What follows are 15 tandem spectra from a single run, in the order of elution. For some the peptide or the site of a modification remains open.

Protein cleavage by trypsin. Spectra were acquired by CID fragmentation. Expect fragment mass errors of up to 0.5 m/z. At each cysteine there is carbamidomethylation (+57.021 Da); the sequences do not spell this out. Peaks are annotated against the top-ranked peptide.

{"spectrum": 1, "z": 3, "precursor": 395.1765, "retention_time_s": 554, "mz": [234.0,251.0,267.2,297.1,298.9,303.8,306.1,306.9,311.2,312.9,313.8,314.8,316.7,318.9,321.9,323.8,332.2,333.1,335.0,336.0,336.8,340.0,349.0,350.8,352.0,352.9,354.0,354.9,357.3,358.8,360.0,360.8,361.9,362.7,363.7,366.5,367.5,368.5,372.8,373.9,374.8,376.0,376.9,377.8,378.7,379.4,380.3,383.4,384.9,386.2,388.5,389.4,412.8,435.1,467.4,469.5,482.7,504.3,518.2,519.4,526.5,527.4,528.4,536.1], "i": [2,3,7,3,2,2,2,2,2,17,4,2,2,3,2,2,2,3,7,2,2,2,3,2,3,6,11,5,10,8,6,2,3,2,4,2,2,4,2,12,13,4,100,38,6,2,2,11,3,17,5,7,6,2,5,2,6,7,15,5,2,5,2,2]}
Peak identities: b8++ at 386.2
Rank 1: LHM[Oxidation]GGGSDEHK
Posterior probability: 85%
Competing matches: another sequence or form - 15%
Modifications: oxidation on M3
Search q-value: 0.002
Neutral mass: 1182.508 Da
Order not shown by the fragments: L1-D8, E9-K11

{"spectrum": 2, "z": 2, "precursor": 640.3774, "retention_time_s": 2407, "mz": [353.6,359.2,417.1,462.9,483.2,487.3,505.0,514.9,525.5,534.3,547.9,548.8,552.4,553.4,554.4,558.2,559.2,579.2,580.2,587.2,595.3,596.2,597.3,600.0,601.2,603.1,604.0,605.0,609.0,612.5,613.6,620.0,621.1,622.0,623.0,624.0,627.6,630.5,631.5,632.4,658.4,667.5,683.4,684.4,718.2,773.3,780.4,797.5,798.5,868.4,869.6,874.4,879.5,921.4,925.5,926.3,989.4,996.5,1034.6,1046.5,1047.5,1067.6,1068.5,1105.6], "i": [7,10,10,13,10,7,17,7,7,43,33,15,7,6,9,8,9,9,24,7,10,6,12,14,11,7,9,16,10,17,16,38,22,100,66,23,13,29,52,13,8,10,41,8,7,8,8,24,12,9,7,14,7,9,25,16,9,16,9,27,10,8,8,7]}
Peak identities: y3 +IAR at 359.2 | y4 +Q at 487.3 | y6 +PV at 683.4 | y7 +N at 797.5 | y8 +A at 868.4 | y9 +G at 925.5 | y10 +A at 996.5 | y11 +A at 1067.6 | y11++ at 534.3 | b6 at 483.2 | b7 +N at 597.3 | b10 +PVQ at 921.4 | b11 +I at 1034.6 | b12 +A at 1105.6 | y7-NH3 at 780.4 | b7-H2O at 579.2 | b7-NH3 at 580.2 | prec-H2O++ at 631.5 | y6 isotope at 684.4 | y7 isotope at 798.5 | y9 isotope at 926.3
Rank 1: IVAAGANPVQIAR
Posterior probability: 99%
Modifications: none
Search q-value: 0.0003
Neutral mass: 1278.740 Da
Order not shown by the fragments: I1-V2, P8-V9

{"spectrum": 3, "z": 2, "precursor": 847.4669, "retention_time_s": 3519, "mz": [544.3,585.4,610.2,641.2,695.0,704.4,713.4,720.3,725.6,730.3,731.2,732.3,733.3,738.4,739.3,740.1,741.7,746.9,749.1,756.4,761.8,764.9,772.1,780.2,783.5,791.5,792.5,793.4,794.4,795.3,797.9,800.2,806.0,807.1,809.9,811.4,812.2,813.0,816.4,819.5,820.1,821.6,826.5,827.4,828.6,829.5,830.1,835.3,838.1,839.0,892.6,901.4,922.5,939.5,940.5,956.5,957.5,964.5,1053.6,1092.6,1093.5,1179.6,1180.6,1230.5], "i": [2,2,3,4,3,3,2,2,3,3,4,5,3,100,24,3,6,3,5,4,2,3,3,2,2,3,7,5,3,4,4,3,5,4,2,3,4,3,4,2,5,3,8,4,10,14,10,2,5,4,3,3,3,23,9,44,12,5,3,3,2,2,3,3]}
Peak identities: y5 at 544.3 | y6 +P at 641.2 | y7 +P at 738.4 | y9 +LL at 964.5 | y10 +Q at 1092.6 | b6 at 730.3 | b8 +LL at 956.5 | b9 +P at 1053.6 | y7-H2O at 720.3 | b6-NH3 at 713.4 | b7-NH3 at 826.5 | b8-NH3 at 939.5 | b11-NH3 at 1230.5 | y7 isotope at 739.3 | b7-NH3 isotope at 827.4 | b8-NH3 isotope at 940.5 | b8 isotope at 957.5 | y10 isotope at 1093.5
Rank 1: LVQNFQLLPPPGQDK
Posterior probability: 90%
Modifications: none
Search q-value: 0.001
Neutral mass: 1692.919 Da
Order not shown by the fragments: L1-F5, P11-K15

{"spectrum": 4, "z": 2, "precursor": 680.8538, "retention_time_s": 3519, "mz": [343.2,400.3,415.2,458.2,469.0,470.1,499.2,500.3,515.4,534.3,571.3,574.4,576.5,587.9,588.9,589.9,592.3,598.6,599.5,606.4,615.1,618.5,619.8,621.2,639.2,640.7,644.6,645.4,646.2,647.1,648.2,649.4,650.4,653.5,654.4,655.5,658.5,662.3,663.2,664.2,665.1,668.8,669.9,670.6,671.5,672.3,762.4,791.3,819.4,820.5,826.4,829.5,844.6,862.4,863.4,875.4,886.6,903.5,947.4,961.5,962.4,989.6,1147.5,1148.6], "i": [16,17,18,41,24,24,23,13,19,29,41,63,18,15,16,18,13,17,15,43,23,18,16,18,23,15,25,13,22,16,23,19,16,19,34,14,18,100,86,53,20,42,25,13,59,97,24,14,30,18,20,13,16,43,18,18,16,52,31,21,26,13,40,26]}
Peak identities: y3 +PAR at 343.2 | y4 +D at 458.2 | y5 +I at 571.3 | y7 +YQ at 862.4 | y8 +V at 961.5 | y9 +W at 1147.5 | y9++ at 574.4 | b4 at 499.2 | b5 +Y at 662.3 | b7 +QI at 903.5 | a6 at 762.4 | a7 at 875.4 | prec-H2O++ at 671.5 | y7 isotope at 863.4 | y9 isotope at 1148.6
Rank 1: NVWVYQIDPAR
Posterior probability: 99%
Modifications: none
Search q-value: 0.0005
Neutral mass: 1359.693 Da
Order not shown by the fragments: N1-V2, P9-R11

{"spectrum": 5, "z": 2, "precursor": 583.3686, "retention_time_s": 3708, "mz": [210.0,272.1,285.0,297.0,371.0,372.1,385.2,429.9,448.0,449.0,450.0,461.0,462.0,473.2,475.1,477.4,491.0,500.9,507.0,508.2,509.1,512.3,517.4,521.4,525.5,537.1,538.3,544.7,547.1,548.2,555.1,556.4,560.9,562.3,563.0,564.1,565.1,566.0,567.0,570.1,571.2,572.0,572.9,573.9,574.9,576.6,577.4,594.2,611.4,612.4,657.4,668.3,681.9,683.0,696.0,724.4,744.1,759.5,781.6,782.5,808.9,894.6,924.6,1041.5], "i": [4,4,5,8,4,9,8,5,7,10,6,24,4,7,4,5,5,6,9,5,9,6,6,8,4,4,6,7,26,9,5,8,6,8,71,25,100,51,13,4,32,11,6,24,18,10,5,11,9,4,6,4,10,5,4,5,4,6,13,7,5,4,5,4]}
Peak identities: y2 +PR at 272.1 | y3 +I at 385.2 | y5 +LL at 611.4 | y6 +I at 724.4 | y8 +EA at 924.6 | b6 at 668.3 | b7 +L at 781.6 | b8 +I at 894.6 | b5-NH3 at 538.3 | y5 isotope at 612.4 | b7 isotope at 782.5
Rank 1: LQEAILLIPR
Posterior probability: 90%
Modifications: none
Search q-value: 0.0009
Neutral mass: 1164.723 Da
Order not shown by the fragments: L1-Q2, E3-A4, P9-R10

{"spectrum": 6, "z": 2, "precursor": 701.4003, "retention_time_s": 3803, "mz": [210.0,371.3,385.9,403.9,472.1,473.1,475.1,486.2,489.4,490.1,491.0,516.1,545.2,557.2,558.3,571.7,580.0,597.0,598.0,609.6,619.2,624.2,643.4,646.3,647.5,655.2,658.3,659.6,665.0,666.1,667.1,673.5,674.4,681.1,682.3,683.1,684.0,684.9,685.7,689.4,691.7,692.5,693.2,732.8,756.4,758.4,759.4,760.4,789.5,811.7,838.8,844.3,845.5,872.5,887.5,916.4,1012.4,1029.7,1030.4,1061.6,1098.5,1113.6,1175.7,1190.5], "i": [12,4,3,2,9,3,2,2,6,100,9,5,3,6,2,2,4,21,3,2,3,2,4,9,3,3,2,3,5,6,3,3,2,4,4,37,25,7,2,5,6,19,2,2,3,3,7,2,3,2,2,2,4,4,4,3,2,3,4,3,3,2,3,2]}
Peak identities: y4 at 545.2 | y5 +T at 646.3 | y6 +L at 759.4 | y7 +L at 872.5 | y10 +DST at 1175.7 | b6 at 643.4 | b7 +L at 756.4 | b10 +TQI at 1098.5 | b2-NH3 at 210.0 | prec-H2O++ at 692.5 | y5 isotope at 647.5 | y6 isotope at 760.4
Rank 1: IIDSTLLTQIER
Posterior probability: 90%
Modifications: none
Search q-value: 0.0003
Neutral mass: 1400.786 Da
Order not shown by the fragments: D3-T5, Q9-I10, E11-R12

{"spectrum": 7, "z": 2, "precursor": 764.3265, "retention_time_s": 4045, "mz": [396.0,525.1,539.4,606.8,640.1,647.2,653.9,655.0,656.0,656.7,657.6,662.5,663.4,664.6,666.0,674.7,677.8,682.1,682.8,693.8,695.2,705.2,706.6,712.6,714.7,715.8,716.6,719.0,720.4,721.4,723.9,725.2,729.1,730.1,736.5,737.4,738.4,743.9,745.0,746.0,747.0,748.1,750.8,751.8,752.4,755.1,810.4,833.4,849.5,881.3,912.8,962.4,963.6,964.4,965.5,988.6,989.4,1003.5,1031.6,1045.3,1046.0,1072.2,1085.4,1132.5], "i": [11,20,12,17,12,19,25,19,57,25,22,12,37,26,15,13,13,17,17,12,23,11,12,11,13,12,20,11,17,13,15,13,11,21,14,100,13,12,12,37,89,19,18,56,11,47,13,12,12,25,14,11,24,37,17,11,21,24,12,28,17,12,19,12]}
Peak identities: y3 +GCC at 396.0 | y4 +E at 525.1 | y6 +AV at 695.2 | y8 +GE at 881.3 | y10 +GF at 1085.4 | b6 at 647.2 | b8 +GE at 833.4 | b10 +AV at 1003.5 | b11 +E at 1132.5 | prec-H2O++ at 755.1
Rank 1: LSELGFGEAVEGCC
Posterior probability: 90%
Modifications: only the fixed ones
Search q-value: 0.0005
Neutral mass: 1526.638 Da
Order not shown by the fragments: L1-L4, G5-F6, G7-E8, A9-V10, G12-C14

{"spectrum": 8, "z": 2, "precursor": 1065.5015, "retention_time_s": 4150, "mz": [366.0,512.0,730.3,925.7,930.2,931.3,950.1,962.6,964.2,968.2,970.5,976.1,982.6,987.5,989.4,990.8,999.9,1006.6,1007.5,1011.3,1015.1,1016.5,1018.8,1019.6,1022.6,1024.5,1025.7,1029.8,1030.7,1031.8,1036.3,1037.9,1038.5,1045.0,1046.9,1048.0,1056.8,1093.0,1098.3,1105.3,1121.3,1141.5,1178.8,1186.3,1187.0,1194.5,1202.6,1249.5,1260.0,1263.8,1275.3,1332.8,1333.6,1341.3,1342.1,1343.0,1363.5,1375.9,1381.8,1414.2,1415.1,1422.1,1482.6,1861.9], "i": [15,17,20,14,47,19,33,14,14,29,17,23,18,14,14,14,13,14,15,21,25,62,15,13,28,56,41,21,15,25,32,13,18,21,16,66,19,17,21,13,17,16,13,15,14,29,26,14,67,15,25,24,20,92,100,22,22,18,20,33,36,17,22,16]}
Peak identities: y13 at 1381.8 | y14 +T at 1482.6 | b10 at 1022.6 | prec-H2O++ at 1056.8
Rank 1: QGFSDLTGTDYSEGAIELAR
Posterior probability: 60%
Competing matches: another sequence or form - 40%
Neutral mass: 2128.988 Da

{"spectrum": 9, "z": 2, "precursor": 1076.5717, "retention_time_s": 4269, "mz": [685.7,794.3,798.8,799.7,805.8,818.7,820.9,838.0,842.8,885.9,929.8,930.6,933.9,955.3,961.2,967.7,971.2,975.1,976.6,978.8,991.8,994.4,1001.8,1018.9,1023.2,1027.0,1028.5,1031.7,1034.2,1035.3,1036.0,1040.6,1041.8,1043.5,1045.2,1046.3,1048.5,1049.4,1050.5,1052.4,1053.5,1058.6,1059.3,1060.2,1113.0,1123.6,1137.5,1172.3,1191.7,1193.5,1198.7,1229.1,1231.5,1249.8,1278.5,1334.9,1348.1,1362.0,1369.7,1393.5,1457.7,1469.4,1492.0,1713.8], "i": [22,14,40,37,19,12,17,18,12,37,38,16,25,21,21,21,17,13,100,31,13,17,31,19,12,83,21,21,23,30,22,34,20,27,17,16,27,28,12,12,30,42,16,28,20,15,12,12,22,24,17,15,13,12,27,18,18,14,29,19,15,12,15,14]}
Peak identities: y6 at 794.3 | y10 at 1191.7 | y11 +S at 1278.5 | y17++ at 976.6 | y18++ +T at 1027.0 | b16 at 1713.8
Rank 1: VTPTFLQSSGLNLQQVYTR
Posterior probability: 55%
Competing matches: another sequence or form - 45%
Neutral mass: 2151.129 Da

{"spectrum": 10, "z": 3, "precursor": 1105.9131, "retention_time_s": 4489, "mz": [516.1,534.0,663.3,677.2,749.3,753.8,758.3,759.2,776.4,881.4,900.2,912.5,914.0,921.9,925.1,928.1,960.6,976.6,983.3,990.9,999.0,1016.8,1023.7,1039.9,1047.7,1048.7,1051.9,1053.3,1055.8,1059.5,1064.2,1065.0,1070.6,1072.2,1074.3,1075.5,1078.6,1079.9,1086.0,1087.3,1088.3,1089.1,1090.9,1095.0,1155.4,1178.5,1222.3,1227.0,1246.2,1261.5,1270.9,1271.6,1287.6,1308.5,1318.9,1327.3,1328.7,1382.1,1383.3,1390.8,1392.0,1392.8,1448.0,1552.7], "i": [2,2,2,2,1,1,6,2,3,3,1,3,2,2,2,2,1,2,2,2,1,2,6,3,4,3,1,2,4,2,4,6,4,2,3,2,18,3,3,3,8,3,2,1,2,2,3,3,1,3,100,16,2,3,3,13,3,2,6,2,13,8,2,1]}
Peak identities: y20++ at 1078.6 | y23++ +SEA at 1222.3 | y24++ +P at 1270.9 | y25++ +L at 1327.3 | b7 at 776.4 | b24++ at 1308.5 | b7-H2O at 758.3 | y26++ or y13 at 1392.0 | b7-H2O isotope at 759.2
Rank 1: VGTYIELPSEAPPVIEDNRPPPGWPSSGIIK
Posterior probability: 90%
Modifications: none
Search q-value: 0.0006
Neutral mass: 3314.717 Da
Order not shown by the fragments: V1-E6, S9-A11, P12-W24, P25-K31

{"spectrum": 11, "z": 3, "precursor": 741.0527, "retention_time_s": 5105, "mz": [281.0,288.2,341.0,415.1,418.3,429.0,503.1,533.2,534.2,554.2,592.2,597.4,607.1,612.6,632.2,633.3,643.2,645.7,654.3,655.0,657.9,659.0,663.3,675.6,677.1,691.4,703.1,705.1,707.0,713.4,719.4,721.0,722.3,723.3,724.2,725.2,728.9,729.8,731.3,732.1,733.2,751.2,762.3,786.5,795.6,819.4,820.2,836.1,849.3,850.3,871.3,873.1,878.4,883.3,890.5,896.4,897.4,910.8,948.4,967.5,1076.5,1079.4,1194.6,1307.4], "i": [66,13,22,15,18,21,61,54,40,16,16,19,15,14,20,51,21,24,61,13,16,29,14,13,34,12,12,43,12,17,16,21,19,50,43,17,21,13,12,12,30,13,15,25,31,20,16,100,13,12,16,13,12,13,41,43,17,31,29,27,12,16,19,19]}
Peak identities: y4 at 418.3 | y5 +D at 533.2 | y6 +V at 632.2 | y8 +YT at 896.4 | b9 at 654.3 | b12 +SLL at 967.5 | b15++ +SAS at 607.1 | b16++ +L at 663.3 | b18++ +YT at 795.6 | y8-H2O at 878.4 | y10-NH3 at 1079.4 | b10-H2O at 723.3 | b18-H2O++ at 786.5 | b19-H2O++ at 836.1 | y8 isotope at 897.4
Rank 1: AAAGLGAAASLLSASLYTVDGGER
Posterior probability: 90%
Modifications: none
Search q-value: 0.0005
Neutral mass: 2220.136 Da
Order not shown by the fragments: A1-A9, S10-L12, S13-S15, Y17-T18, G21-R24

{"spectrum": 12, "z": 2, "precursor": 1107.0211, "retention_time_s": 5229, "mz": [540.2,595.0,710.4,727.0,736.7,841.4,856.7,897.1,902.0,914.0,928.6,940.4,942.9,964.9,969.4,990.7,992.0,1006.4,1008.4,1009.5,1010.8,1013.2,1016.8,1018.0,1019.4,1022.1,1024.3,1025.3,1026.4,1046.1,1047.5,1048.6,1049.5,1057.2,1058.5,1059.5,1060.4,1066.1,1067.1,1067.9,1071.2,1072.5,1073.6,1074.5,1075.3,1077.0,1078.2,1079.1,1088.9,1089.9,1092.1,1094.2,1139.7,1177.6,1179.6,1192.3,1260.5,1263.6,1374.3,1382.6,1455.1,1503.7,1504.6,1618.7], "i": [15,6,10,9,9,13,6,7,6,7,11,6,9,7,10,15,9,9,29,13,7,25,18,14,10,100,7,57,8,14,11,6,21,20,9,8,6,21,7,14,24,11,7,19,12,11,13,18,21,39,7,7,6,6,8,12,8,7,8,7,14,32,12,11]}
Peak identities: y9 at 1025.3 | y13 at 1503.7 | y14 +D at 1618.7 | y18++ at 1022.1 | b7 at 710.4 | y9 isotope at 1026.4 | y13 isotope at 1504.6
Rank 1: AVPDVLDPAFYGFSESDLDR
Posterior probability: 90%
Modifications: none
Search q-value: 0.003
Neutral mass: 2212.028 Da
Order not shown by the fragments: A1-V2, P3-L6, P8-Y11, G12-R20

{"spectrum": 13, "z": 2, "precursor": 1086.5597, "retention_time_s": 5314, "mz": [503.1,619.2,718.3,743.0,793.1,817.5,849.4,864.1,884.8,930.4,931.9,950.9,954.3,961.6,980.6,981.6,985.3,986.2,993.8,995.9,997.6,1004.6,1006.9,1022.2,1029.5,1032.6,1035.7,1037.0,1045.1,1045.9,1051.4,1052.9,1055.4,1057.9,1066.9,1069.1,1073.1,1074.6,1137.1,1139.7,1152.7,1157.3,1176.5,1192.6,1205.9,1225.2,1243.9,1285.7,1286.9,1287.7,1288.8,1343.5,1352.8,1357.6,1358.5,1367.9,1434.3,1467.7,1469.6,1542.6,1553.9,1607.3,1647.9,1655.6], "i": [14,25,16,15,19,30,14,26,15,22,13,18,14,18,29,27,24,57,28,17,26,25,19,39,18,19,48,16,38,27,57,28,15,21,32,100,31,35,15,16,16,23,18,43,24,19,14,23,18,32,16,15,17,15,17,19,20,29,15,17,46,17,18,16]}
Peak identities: y7 at 619.2 | y8 +V at 718.3 | y9 +V at 817.5 | y16 at 1647.9 | b14 at 1553.9 | y10 or b9 at 980.6 | y12 or b11 at 1192.6
Rank 1: [Gln->pyro-Glu]-QVVQSPENDIVYVVGIAGSSK
Posterior probability: 90%
Modifications: cyclisation to pyroglutamate on the N-terminus
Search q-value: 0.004
Neutral mass: 2171.105 Da
Order not shown by the fragments: Q1-S5, P6-Y12, G15-K21

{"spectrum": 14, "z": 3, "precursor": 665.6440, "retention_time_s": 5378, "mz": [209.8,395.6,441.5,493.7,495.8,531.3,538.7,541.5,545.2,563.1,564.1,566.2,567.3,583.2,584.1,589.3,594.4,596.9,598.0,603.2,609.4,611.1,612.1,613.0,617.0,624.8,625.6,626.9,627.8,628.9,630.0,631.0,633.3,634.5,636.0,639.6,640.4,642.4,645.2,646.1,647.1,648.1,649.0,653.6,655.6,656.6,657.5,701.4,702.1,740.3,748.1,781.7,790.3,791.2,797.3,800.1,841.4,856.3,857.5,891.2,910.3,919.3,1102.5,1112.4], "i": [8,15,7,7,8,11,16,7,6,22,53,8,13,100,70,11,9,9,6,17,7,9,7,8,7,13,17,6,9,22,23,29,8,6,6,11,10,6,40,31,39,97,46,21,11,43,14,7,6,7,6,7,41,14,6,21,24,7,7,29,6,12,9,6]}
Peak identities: y4 at 564.1 | y6 +PE at 790.3 | y6++ at 395.6 | y7 +E at 919.3 | y8++ +A at 495.8 | y9++ +A at 531.3 | y14++ at 841.4 | y15++ +V at 891.2 | b10++ at 538.7 | b11++ +E at 603.2 | b11-H2O++ at 594.4 | a6 at 633.3 | y6 isotope at 791.2
Rank 1: DVVSFLSWAAEPEMEER
Posterior probability: 90%
Modifications: none
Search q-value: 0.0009
Neutral mass: 1993.910 Da
Order not shown by the fragments: D1-V2, S4-W8, P12-E13, M14-R17

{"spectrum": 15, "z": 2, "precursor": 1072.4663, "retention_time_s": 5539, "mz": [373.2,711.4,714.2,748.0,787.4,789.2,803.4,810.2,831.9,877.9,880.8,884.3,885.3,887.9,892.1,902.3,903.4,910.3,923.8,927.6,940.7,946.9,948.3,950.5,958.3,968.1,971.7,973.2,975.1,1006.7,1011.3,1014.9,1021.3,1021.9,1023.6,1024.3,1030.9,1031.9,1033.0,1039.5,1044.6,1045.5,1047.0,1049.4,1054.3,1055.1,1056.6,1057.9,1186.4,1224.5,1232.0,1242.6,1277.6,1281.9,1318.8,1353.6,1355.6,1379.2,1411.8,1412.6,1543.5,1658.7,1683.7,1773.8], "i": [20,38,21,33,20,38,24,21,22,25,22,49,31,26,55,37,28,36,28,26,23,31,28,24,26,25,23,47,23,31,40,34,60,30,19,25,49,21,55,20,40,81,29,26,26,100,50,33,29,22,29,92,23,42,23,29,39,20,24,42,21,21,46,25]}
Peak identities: y10 at 1242.6 | y11 +I at 1355.6 | y12 +G at 1412.6 | y13 +M at 1543.5 | y14 +D at 1658.7 | y15 +D at 1773.8 | b8 at 789.2 | b9 +I at 902.3 | b12 +EDM at 1277.6 | y10-H2O at 1224.5 | b7-H2O at 714.2
Rank 1: SGLIDDMGIEDMM[Oxidation]MEALEK
Posterior probability: 50%
Competing matches: SGLIDDMGIEDMMM[Oxidation]EALEK - 25%; SGLIDDMGIEDM[Oxidation]MMEALEK - 15%
Neutral mass: 2142.918 Da